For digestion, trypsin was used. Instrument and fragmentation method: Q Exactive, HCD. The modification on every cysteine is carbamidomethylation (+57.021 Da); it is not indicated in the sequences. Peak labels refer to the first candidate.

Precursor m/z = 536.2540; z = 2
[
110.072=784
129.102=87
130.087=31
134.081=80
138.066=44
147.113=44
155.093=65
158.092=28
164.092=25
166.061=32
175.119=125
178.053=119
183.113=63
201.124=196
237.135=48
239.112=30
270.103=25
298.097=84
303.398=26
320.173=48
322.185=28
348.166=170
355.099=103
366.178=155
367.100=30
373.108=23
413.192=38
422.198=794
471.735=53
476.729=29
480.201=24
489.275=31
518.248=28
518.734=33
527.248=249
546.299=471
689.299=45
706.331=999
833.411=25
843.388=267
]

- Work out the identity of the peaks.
  175.119 (y1 +R), 489.275 (y4 +TNV), 546.299 (y5 +G), 706.331 (y6 +C), 843.388 (y7 +H), 422.198 (y7++), 471.735 (y8++ +V), 366.178 (b3 +EVH), 158.092 (y1-NH3), 689.299 (y6-NH3), 413.192 (y7-H2O++), 348.166 (b3-H2O), 201.124 (a2), 527.248 (prec-H2O++), 237.135 (int VH), 270.103 (int HC-CO), 298.097 (int HC), 110.072 (imm. H)

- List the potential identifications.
  EVHCGTNVR (high)

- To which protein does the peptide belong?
  Protein-arginine deiminase type-2 (PADI2, Q9Y2J8), residues 644 to 652 (other genes whose proteins hold it: 1).

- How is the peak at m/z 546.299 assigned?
  The ion at m/z 546.299 is y5, corresponding to the last 5 residues (GTNVR), charge 1+.

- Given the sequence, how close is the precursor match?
  Calc. m/z 536.2536, error +0.7 ppm.

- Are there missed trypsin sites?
  Missed sites: 0.